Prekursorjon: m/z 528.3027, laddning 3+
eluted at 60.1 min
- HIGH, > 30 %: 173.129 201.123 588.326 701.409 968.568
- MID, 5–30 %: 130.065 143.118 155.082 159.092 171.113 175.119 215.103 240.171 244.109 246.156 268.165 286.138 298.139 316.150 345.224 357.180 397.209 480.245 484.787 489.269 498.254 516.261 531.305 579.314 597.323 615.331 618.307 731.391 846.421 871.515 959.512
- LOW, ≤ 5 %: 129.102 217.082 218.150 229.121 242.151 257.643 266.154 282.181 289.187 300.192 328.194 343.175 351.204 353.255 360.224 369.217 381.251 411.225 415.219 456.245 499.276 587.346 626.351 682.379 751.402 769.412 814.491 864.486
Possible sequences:
  SIVDTVPGILGWVAR [99%]
PTMs: none
Monoisotopic mass: 1581.8879 Da
Intensity explained: 82%
Taxon: Frankia alni
Order not fixed by the main ion series: S1-I2
Peak identities:
m/z 175.119: y1 +R
m/z 246.156: y2 +A
m/z 345.224: y3 +V
m/z 531.305: y4 +W
m/z 266.154: y4++
m/z 588.326: y5 +G
m/z 701.409: y6 +L
m/z 351.204: y6++
m/z 814.491: y7 +I
m/z 871.515: y8 +G
m/z 968.568: y9 +P
m/z 484.787: y9++
m/z 201.123: b2 +SI
m/z 300.192: b3 +V
m/z 415.219: b4 +D
m/z 516.261: b5 +T
m/z 615.331: b6 +V
m/z 769.412: b8 +PG
m/z 257.643: y4-NH3++
m/z 282.181: b3-H2O
m/z 397.209: b4-H2O
m/z 498.254: b5-H2O
m/z 597.323: b6-H2O
m/z 751.402: b8-H2O
m/z 864.486: b9-H2O
m/z 173.129: a2
m/z 143.118: internal GI-CO
m/z 155.082: internal PG
m/z 171.113: internal GI
m/z 215.103: internal VD
m/z 217.082: internal DT
m/z 244.109: internal GW
m/z 268.165: internal PGI
m/z 298.139: internal VDT-H2O
m/z 316.150: internal VDT
m/z 343.175: internal GWV
m/z 381.251: internal PGIL
m/z 159.092: imm. W

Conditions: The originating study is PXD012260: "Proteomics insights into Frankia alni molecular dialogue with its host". Source species: Frankia alni ACN14a. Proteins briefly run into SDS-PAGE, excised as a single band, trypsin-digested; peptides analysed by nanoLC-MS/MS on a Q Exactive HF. Conditions of this sample: strain: ACN14a. The protease used was trypsin.